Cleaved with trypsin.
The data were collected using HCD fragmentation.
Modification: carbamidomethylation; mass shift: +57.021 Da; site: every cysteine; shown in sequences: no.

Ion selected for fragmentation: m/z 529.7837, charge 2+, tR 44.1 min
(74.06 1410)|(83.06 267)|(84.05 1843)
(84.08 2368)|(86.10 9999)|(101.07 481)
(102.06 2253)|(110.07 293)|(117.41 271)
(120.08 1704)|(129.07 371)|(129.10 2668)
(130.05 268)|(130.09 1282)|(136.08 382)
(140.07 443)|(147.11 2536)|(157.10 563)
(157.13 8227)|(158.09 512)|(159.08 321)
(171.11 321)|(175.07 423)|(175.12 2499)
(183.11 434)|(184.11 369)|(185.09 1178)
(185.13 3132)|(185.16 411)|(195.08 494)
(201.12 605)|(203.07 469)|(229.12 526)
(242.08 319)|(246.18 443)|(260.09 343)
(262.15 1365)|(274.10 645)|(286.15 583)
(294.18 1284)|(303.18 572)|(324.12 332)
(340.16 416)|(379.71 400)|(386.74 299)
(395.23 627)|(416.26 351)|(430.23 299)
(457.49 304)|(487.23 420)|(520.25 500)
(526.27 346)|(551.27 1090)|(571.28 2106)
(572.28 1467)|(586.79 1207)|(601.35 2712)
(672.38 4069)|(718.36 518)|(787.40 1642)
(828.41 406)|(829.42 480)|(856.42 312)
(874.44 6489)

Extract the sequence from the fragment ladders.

The neutral mass of the precursor (m/z 529.7837, 2+) is 1057.553 Da.

y series, C-terminal end first, starting from the mass of water plus a proton (19.018):
y1 175.12: +156.10 = R
y2 303.18: +128.06 = Q
y3 416.26: +113.08 = L/I
y5 601.35: +185.09 = possibly A + N, or G + Q
y6 672.38: +71.03 = A
y7 787.40: +115.02 = maybe D
y8 874.44: +87.04 = S
MH+ - last y ion: 184.12 = possibly A + L/I

Combined: <184.12>S<115.02>A<185.09>LQR. These steps give only the mass of each gap. I and L are not distinguished.

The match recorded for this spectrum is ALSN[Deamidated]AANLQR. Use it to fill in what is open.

- AL: calculated 184.121, observed 184.12
- N[Deamidated]: calculated 115.027, observed 115.02
- AN: calculated 185.080, observed 185.09
Peptide mass: 1057.552 Da (calculated).

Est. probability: 99%
Interpreted peaks: {"84.05": "Q-NH3 immonium", "86.10": "L/I immonium", "101.07": "Q immonium", "157.13": "a2", "158.09": "y1-NH3", "175.07": "int. SN[Deamidated]-CO", "175.12": "y1", "183.11": "int. LS-H2O", "185.13": "b2", "201.12": "int. LS", "203.07": "int. SN[Deamidated]", "274.10": "int. SN[Deamidated]A", "286.15": "y2-NH3", "303.18": "y2", "416.26": "y3", "601.35": "y5", "672.38": "y6", "787.40": "y7", "856.42": "y8-H2O", "874.44": "y8"}